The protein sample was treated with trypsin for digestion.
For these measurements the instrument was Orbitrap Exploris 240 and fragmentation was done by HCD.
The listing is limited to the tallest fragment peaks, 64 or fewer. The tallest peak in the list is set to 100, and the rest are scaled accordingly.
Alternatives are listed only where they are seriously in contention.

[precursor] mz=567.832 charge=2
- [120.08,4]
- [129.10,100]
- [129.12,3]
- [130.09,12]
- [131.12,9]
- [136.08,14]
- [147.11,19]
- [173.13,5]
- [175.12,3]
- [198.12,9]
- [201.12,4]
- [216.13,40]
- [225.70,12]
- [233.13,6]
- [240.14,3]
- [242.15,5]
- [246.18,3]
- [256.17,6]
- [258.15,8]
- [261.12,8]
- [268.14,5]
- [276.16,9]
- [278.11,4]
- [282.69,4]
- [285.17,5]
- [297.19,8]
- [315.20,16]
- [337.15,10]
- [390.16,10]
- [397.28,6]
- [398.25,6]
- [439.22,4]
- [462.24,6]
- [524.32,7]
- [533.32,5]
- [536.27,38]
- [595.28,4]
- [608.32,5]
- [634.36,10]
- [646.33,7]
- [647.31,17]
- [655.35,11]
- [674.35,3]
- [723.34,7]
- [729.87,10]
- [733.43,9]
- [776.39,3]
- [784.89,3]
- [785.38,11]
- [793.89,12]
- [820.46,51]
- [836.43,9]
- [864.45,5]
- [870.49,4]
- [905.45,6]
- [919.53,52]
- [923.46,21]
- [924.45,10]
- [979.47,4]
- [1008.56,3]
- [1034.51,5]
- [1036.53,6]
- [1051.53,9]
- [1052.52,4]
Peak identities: 147.11: y1 | 246.18: y2 | 533.32: y4 | 634.36: y5 | 733.43: y6 | 820.46: y7 | 919.53: y8 | 524.32: y9^2 | 216.13: b2 | 315.20: b3 | 776.39: b7 | 129.10: y1-18 | 130.09: y1-17 | 198.12: b2-18 | 297.19: b3-18 | 242.15: b5-18^2
Sequences that fit:
* SKVSVTC[Propionamide]LVK (prob. 0.99)
Molecular formula: C49H91N13O15S
Theoretical neutral mass: 1133.6478 Da
Share of listed intensity explained: 49%
Residues whose order the peaks leave open: none